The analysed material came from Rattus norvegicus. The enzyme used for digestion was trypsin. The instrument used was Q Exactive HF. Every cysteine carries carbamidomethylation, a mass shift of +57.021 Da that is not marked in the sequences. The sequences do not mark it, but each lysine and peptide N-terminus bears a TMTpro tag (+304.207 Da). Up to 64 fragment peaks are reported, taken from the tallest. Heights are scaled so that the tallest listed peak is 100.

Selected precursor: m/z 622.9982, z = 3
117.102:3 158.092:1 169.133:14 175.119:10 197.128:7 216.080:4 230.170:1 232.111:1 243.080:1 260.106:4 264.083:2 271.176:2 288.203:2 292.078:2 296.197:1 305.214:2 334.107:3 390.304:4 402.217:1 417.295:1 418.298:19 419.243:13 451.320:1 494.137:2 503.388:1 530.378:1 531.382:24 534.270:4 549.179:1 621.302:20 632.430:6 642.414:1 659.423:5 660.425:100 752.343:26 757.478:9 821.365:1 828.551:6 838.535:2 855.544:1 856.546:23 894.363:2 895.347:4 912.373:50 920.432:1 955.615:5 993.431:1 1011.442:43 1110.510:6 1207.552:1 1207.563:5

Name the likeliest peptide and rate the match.
1) LLEPVVCMSDMLR, 99%

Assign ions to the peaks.
158.092 (y1-NH3), 169.133 (int(PV-CO)), 175.119 (y1), 197.128 (int(PV)), 232.111 (int(VC-CO)), 260.106 (int(VC)), 264.083 (int(CM-CO)), 271.176 (y2-NH3), 288.203 (y2), 292.078 (int(CM)), 296.197 (int(PVV)), 305.214 (cleaved tag), 334.107 (int(MSD)), 390.304 (a1), 402.217 (y3-NH3), 418.298 (b1), 419.243 (y3), 494.137 (int(CMSD)), 503.388 (a2), 531.382 (b2), 534.270 (y4), 621.302 (y5), 632.430 (a3), 642.414 (b3-H2O), 660.425 (b3), 752.343 (y6), 757.478 (b4), 828.551 (a5), 838.535 (b5-H2O), 856.546 (b5), 894.363 (y7-H2O), 895.347 (y7-NH3), 912.373 (y7), 955.615 (b6), 993.431 (y8-H2O), 1011.442 (y8), 1110.510 (y9), 1207.563 (y10)